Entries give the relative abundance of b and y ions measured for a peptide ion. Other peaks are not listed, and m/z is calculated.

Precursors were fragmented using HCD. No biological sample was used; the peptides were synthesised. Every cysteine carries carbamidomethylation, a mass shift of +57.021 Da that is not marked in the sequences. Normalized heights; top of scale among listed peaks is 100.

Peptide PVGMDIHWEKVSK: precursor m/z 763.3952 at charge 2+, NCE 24
m/z=147.113, I=7 y1
m/z=197.128, I=14 b2
m/z=234.145, I=37 y2
m/z=333.213, I=9 y3
m/z=385.190, I=11 b4
m/z=461.308, I=12 y4
m/z=500.217, I=40 b5
m/z=646.826, I=13 b11(2+)
m/z=665.335, I=100 y11(2+)
m/z=690.342, I=29 b12(2+)
m/z=714.869, I=27 y12(2+)
m/z=750.360, I=15 b7
m/z=776.430, I=30 y6
m/z=913.489, I=25 y7
m/z=1026.573, I=33 y8
m/z=1065.482, I=26 b9
m/z=1141.600, I=11 y9
m/z=1193.577, I=13 b10
m/z=1292.646, I=26 b11
m/z=1329.662, I=15 y11

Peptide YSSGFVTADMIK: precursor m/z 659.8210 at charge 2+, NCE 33
m/z=147.113, I=51 y1
m/z=251.103, I=51 b2
m/z=260.197, I=24 y2
m/z=391.237, I=23 y3
m/z=395.156, I=4 b4
m/z=506.264, I=22 y4
m/z=542.225, I=6 b5
m/z=577.301, I=35 y5
m/z=678.349, I=100 y6
m/z=777.417, I=82 y7
m/z=924.486, I=26 y8
m/z=981.507, I=37 y9
m/z=1068.539, I=80 y10
m/z=1155.571, I=42 y11

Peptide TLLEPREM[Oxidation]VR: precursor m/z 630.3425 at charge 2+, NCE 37
m/z=175.119, I=57 y1
m/z=215.139, I=100 b2
m/z=274.187, I=9 y2
m/z=328.223, I=18 b3
m/z=353.687, I=1 y5(2+)
m/z=402.213, I=41 y6(2+)
m/z=421.223, I=4 y3
m/z=457.266, I=4 b4
m/z=523.277, I=2 y8(2+)
m/z=579.819, I=1 y9(2+)
m/z=710.420, I=2 b6
m/z=839.462, I=8 b7
m/z=1085.566, I=1 b9

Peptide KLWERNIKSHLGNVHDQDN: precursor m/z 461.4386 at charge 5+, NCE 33
m/z=133.061, I=100 y1
m/z=242.186, I=15 b2
m/z=248.088, I=6 y2
m/z=357.208, I=3 b5(2+)
m/z=414.230, I=10 b6(2+)
m/z=431.579, I=34 b10(3+)
m/z=469.274, I=24 b11(3+)
m/z=470.772, I=5 b7(2+)
m/z=488.281, I=5 b12(3+)
m/z=559.318, I=19 b14(3+)
m/z=605.004, I=5 b15(3+)
m/z=618.274, I=5 y11(2+)
m/z=643.346, I=51 b16(3+)
m/z=646.865, I=27 b10(2+)
m/z=724.375, I=5 b18(3+)
m/z=788.939, I=5 b13(2+)
m/z=827.452, I=9 b6
m/z=838.473, I=18 b14(2+)
m/z=940.536, I=8 b7

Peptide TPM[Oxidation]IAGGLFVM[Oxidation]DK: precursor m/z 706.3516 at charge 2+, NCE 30
m/z=147.113, I=22 y1
m/z=199.108, I=24 b2
m/z=262.140, I=13 y2
m/z=346.143, I=24 b3
m/z=409.175, I=31 y3
m/z=459.227, I=33 b4
m/z=508.244, I=16 y4
m/z=530.264, I=21 b5
m/z=607.301, I=11 y11(2+)
m/z=655.312, I=19 y5
m/z=655.828, I=81 y12(2+)
m/z=757.391, I=11 b8
m/z=768.396, I=5 y6
m/z=825.417, I=18 y7
m/z=882.439, I=86 y8
m/z=953.476, I=100 y9
m/z=1066.560, I=49 y10
m/z=1213.596, I=20 y11

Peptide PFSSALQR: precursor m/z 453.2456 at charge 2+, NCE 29
m/z=175.119, I=4 y1
m/z=245.128, I=28 b2
m/z=303.178, I=2 y2
m/z=332.160, I=7 b3
m/z=404.719, I=1 y7(2+)
m/z=416.262, I=4 y3
m/z=419.193, I=1 b4
m/z=487.299, I=6 y4
m/z=490.230, I=1 b5
m/z=574.331, I=16 y5
m/z=603.314, I=1 b6
m/z=661.363, I=100 y6
m/z=731.372, I=1 b7
m/z=808.431, I=46 y7

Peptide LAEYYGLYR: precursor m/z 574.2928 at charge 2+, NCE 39
m/z=175.119, I=53 y1
m/z=185.128, I=90 b2
m/z=314.171, I=23 b3
m/z=336.179, I=1 y5(2+)
m/z=338.182, I=21 y2
m/z=451.266, I=11 y3
m/z=508.288, I=96 y4
m/z=671.351, I=100 y5
m/z=834.414, I=87 y6
m/z=963.457, I=74 y7
m/z=1034.494, I=55 y8

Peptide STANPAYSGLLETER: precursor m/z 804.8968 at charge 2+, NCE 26
m/z=175.119, I=4 y1
m/z=189.087, I=20 b2
m/z=260.124, I=8 b3
m/z=304.162, I=2 y2
m/z=374.167, I=31 b4
m/z=405.209, I=9 y3
m/z=471.220, I=4 b5
m/z=534.252, I=12 y4
m/z=542.257, I=8 b6
m/z=618.317, I=67 y11(2+)
m/z=647.336, I=15 y5
m/z=675.338, I=13 y12(2+)
m/z=705.320, I=8 b7
m/z=710.857, I=1 y13(2+)
m/z=760.420, I=5 y6
m/z=792.352, I=3 b8
m/z=817.441, I=29 y7
m/z=849.374, I=1 b9
m/z=904.473, I=61 y8
m/z=962.458, I=2 b10
m/z=1067.537, I=41 y9
m/z=1075.542, I=1 b11
m/z=1138.574, I=15 y10
m/z=1204.584, I=1 b12
m/z=1235.627, I=100 y11
m/z=1349.670, I=7 y12
m/z=1420.707, I=3 y13

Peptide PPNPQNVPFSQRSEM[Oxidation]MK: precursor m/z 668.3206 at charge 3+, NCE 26
m/z=147.113, I=11 y1
m/z=309.156, I=34 b3
m/z=425.189, I=10 y3
m/z=628.792, I=41 y10(2+)
m/z=648.310, I=29 b6
m/z=735.347, I=9 y12(2+)
m/z=747.378, I=24 b7
m/z=789.887, I=27 b14(2+)
m/z=847.903, I=100 y14(2+)
m/z=863.404, I=9 b15(2+)
m/z=904.925, I=29 y15(2+)
m/z=928.925, I=34 b16(2+)
m/z=953.451, I=11 y16(2+)
m/z=1256.576, I=10 y10

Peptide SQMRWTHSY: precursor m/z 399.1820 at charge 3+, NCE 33
m/z=182.081, I=100 y1
m/z=216.098, I=30 b2
m/z=269.113, I=72 y2
m/z=406.172, I=21 y3
m/z=425.204, I=8 y6(2+)
m/z=464.216, I=13 b7(2+)
m/z=490.724, I=26 y7(2+)
m/z=503.239, I=9 b4
m/z=507.220, I=8 y4
m/z=554.753, I=5 y8(2+)
m/z=693.299, I=5 y5
m/z=790.366, I=9 b6
m/z=849.400, I=5 y6

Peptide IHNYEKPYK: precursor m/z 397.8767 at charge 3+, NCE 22
m/z=147.113, I=8 y1
m/z=204.118, I=3 y3(2+)
m/z=251.150, I=14 b2
m/z=268.166, I=3 y4(2+)
m/z=310.176, I=2 y2
m/z=329.153, I=1 b5(2+)
m/z=332.687, I=1 y5(2+)
m/z=365.193, I=4 b3
m/z=393.201, I=8 b6(2+)
m/z=407.229, I=25 y3
m/z=414.219, I=4 y6(2+)
m/z=471.240, I=33 y7(2+)
m/z=523.259, I=11 b8(2+)
m/z=528.257, I=7 b4
m/z=535.324, I=4 y4
m/z=539.769, I=100 y8(2+)
m/z=657.299, I=12 b5
m/z=664.366, I=3 y5
m/z=785.394, I=2 b6
m/z=827.430, I=2 y6
m/z=941.473, I=2 y7

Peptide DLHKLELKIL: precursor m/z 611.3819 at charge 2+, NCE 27
m/z=132.102, I=14 y1
m/z=229.118, I=12 b2
m/z=245.186, I=25 y2
m/z=366.177, I=15 b3
m/z=373.281, I=6 y3
m/z=486.365, I=6 y4
m/z=489.293, I=48 b8(2+)
m/z=494.272, I=8 b4
m/z=497.326, I=18 y8(2+)
m/z=545.835, I=100 b9(2+)
m/z=607.356, I=5 b5
m/z=615.408, I=6 y5
m/z=728.492, I=4 y6
m/z=736.399, I=9 b6
m/z=849.483, I=15 b7
m/z=856.587, I=7 y7
m/z=977.578, I=13 b8